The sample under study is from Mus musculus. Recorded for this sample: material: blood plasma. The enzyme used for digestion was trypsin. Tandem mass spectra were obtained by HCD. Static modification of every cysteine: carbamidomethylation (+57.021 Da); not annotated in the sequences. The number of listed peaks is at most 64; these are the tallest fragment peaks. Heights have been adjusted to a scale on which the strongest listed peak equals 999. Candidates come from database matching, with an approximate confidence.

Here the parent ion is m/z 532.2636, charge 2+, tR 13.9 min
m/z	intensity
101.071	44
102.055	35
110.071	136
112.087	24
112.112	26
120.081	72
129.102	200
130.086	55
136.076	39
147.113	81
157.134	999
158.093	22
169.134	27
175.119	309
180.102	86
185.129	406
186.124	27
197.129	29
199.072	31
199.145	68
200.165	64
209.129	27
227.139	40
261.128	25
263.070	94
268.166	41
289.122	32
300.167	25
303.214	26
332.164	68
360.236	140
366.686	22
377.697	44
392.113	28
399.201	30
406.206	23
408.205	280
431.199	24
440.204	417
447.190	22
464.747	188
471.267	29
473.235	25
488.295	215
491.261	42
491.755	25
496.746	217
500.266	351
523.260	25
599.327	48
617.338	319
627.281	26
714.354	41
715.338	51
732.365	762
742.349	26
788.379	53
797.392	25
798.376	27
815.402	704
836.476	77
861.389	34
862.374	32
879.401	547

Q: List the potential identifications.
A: ALM[Oxidation]DEQGKR, 99%

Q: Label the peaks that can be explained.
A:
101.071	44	imm(Q)
102.055	35	imm(E)
110.071	136	?
112.087	24	imm(R-NH3)
112.112	26	?
120.081	72	?
129.102	200	?
130.086	55	?
136.076	39	?
147.113	81	?
157.134	999	a2
158.093	22	y1-NH3
169.134	27	?
175.119	309	y1
180.102	86	?
185.129	406	b2
186.124	27	GK internal
197.129	29	?
199.072	31	?
199.145	68	?
200.165	64	?
209.129	27	?
227.139	40	?
261.128	25	LM[Oxidation] internal
263.070	94	M[Oxidation]D internal
268.166	41	b3-CH4SO
289.122	32	?
300.167	25	y5-H2O^2+
303.214	26	y2
332.164	68	b3
360.236	140	y3
366.686	22	y6^2+
377.697	44	?
392.113	28	M[Oxidation]DE internal
399.201	30	?
406.206	23	?
408.205	280	y7-CH4SO^2+
431.199	24	y7-H2O^2+
440.204	417	y7^2+
447.190	22	b4
464.747	188	y8-CH4SO^2+
471.267	29	y4-NH3
473.235	25	?
488.295	215	y4
491.261	42	?
491.755	25	?
496.746	217	y8^2+
500.266	351	p-CH4SO^2+
523.260	25	p-H2O^2+
599.327	48	y5-H2O
617.338	319	y5
627.281	26	?
714.354	41	y6-H2O
715.338	51	y6-NH3
732.365	762	y6
742.349	26	?
788.379	53	?
797.392	25	?
798.376	27	?
815.402	704	y7-CH4SO
836.476	77	?
861.389	34	y7-H2O
862.374	32	y7-NH3
879.401	547	y7

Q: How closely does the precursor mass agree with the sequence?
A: From the calculated m/z, 532.2637, an error of -0.1 ppm follows.

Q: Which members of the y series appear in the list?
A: y1, y2, y3, y4, y5, y6, y7 and y8.

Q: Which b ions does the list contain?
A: b2, b3 and b4.